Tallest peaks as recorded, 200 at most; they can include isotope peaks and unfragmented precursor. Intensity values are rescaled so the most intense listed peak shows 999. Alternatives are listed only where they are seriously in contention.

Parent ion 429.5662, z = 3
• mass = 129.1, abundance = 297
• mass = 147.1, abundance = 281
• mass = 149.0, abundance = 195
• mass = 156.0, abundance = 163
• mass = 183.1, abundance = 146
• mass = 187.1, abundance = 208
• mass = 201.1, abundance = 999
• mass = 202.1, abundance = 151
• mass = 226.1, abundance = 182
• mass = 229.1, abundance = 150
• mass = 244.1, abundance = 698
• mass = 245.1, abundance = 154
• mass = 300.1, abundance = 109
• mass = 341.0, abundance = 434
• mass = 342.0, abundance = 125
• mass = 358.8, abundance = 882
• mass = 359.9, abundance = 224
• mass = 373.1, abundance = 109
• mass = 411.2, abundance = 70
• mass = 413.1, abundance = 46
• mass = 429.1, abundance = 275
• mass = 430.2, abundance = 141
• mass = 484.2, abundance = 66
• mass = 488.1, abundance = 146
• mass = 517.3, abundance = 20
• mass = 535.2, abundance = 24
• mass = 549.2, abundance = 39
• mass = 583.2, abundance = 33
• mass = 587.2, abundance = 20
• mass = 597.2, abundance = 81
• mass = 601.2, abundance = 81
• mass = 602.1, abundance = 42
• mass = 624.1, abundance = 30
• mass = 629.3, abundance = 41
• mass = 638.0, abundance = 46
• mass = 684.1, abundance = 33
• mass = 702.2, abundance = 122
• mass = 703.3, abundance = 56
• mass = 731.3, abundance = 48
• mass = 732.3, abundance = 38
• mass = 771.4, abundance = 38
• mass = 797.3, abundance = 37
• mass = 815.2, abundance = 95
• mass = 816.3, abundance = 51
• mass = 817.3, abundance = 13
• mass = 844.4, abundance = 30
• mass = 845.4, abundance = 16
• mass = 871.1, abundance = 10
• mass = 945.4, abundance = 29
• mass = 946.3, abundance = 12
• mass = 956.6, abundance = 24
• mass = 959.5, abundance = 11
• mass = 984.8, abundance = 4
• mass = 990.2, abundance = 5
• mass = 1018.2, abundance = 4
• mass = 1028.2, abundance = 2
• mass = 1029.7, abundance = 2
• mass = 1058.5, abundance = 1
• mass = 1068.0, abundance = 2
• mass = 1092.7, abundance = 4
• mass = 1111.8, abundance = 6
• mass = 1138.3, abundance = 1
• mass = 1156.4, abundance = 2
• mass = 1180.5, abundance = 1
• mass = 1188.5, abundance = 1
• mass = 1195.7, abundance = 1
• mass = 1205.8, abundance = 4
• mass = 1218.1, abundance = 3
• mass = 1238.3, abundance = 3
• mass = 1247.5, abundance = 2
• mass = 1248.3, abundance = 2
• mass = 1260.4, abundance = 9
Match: KETEVDPDILK
Chance of being right: 55%
Alternatives: DLLTLDEKDPK (15%)
The fragments do not clearly separate these candidates.
Assigned peaks for the leading candidate: 358.8 b3; 341.0 b3-H2O; 147.1 y1; 359.9 b3 isotope; 187.1 y3^2; 488.1 y4 or b4; 702.2 b6; 373.1 y3; 703.3 b6 isotope; 684.1 b6-H2O; 587.2 b5

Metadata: Species: Xenopus laevis. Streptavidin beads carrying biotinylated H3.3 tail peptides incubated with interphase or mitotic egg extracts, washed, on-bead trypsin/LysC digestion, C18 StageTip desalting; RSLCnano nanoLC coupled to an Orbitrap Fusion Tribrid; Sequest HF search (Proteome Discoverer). Sample conditions: material: egg extract; extract: biotinylated H3.3 N-terminal tail peptide pull-down, streptavidin beads. Proteolysis was carried out with trypsin. The experiment used HCD for fragmentation. Fragments were measured at unit resolution, so match them within 0.5 m/z.